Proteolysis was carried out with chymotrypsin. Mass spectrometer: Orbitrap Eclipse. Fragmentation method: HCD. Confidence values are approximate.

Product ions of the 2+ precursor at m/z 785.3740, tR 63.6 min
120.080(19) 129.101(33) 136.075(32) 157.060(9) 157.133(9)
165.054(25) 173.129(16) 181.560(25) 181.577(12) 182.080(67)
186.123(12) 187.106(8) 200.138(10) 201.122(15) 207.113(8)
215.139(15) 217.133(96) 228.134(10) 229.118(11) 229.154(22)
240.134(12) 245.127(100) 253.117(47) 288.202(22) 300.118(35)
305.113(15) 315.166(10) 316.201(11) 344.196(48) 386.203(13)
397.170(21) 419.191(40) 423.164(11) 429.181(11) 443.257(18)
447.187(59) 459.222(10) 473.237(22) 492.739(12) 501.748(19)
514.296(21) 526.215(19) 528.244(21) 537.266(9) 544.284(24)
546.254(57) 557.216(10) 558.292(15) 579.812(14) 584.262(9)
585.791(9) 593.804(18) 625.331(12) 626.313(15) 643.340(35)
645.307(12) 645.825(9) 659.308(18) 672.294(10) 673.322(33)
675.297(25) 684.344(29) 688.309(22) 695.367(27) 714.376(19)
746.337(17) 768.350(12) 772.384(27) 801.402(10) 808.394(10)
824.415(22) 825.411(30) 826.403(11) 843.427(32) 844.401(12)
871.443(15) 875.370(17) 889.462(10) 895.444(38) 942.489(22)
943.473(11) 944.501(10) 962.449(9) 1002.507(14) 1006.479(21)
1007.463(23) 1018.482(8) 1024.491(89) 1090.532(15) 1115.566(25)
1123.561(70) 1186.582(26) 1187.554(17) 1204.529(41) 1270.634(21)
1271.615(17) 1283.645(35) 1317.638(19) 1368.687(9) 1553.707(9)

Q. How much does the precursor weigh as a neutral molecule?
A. 1568.733 Da, where the mass equals 2 times (m/z − 1.00728).

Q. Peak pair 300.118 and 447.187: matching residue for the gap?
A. Here the gap is 147.069, a match for phenylalanine (F) with its residue mass of 147.068.

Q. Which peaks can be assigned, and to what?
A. 120.080 is imm F, 136.075 is imm Y, 182.080 is y1, 253.117 is y2, 300.118 is b3, 315.166 is SNL internal, 344.196 is PFV internal, 386.203 is SNLA internal, 419.191 is a4, 429.181 is b4-H2O, 443.257 is KSNL internal, 447.187 is b4, 459.222 is DPFV internal, 473.237 is PFVE internal, 528.244 is b5-H2O, 546.254 is b5, 659.308 is b12^2+, 673.322 is PFVEAE internal, 675.297 is b6, 684.344 is y12^2+, 695.367 is y6, 746.337 is b7, 824.415 is y7, 875.370 is b8, 895.444 is y8, 1006.479 is y9-H2O, 1007.463 is y9-NH3, 1024.491 is y9, 1123.561 is y10, 1204.529 is b11, 1270.634 is y11, 1317.638 is b12

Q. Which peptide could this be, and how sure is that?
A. {"SDPFVEAEKSNLAY": "99%"}

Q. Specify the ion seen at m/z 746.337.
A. The peak at m/z 746.337 is assigned to b7, which represents the first 7 residues (SDPFVEA), charge 1+.

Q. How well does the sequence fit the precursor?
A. The mass error is -1.5 ppm, as the calculated m/z is 785.3752.

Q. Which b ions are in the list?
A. b3, b4, b5, b6, b7, b8, b11 and b12.

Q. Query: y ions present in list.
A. y1, y2, y6, y7, y8, y9, y10, y11 and y12.